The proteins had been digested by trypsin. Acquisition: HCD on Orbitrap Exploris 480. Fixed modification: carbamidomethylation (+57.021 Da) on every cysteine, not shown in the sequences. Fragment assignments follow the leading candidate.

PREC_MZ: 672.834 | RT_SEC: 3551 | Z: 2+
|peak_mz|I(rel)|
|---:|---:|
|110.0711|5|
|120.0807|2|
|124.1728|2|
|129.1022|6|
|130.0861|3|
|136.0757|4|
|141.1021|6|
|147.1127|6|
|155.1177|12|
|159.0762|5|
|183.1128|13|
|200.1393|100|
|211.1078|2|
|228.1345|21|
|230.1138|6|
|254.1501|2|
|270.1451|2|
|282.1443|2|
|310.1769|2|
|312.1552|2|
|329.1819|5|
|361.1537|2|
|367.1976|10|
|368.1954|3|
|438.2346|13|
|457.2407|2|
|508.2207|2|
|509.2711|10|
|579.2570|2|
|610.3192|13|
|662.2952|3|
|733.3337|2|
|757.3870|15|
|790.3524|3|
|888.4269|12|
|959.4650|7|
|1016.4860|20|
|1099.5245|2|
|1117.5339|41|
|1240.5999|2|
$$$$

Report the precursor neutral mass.
1343.653 Da, found by subtracting 1.00728 from the m/z and multiplying the difference by 2.

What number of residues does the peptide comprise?
Peptide length = 13 residues.

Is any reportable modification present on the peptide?
No, none.

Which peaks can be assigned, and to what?
120.0807: imm. F, 129.1022: y1-H2O, 130.0861: y1-NH3, 136.0757: imm. Y, 147.1127: y1, 159.0762: int. TG, 200.1393: a2, 211.1078: b2-NH3, 228.1345: b2, 230.1138: int. TGA, 310.1769: y2, 312.1552: b3-NH3, 329.1819: b3, 361.1537: int. TGAM, 367.1976: y3, 368.1954: b4-H2O, 438.2346: y4, 457.2407: b5, 509.2711: y5, 610.3192: y6, 757.3870: y7, 888.4269: y8, 959.4650: y9, 1016.4860: y10, 1099.5245: y11-H2O, 1117.5339: y11

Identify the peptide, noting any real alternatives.
NITGAMFTAAGYK
Confidence: 99%

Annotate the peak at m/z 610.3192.
The peak at m/z 610.3192 belongs to y6, i.e. the last 6 residues (TAAGYK), charge 1+.